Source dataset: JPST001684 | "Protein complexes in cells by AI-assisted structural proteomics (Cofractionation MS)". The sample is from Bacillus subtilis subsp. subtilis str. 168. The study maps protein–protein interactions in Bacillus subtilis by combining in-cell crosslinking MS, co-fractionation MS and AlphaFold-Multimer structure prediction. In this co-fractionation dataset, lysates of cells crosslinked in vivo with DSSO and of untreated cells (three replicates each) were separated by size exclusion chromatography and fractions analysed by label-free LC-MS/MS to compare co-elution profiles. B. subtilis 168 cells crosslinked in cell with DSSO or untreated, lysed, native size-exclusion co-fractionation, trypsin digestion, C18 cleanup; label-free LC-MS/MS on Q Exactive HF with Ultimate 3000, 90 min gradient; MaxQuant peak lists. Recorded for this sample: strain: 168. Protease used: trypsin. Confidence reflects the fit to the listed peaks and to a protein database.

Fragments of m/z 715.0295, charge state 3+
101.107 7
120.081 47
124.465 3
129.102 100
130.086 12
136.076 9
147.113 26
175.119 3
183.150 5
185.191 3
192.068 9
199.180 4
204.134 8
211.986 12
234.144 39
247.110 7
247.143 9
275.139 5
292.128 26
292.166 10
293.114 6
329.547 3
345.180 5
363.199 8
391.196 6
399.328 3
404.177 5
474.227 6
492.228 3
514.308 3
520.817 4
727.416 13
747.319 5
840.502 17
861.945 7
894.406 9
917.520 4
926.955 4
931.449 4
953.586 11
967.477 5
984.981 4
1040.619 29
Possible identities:
1. KYEVM(+15.99)YIIRPNIDEESK (confidence 90%)
Modified residues: oxidation on M5; Precursor mass error: -0.0 ppm; Explained intensity: 47%; Bonds covered: 6 of 16; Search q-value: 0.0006; Protein: Small ribosomal subunit protein bS6 (rpsF, P21468); Location: 3-19; Observed mass: 2142.067 Da
Fragment matches: 101.107: a1; 129.102: y1-18; 130.086: y1-17; 136.076: imm. Y; 147.113: y1; 234.144: y2; 275.139: b2-17; 292.166: b2; 345.180: y3-18; 404.177: b3-17; 474.227: y4-18; 492.228: y4; 861.945: y14^2+; 931.449: y8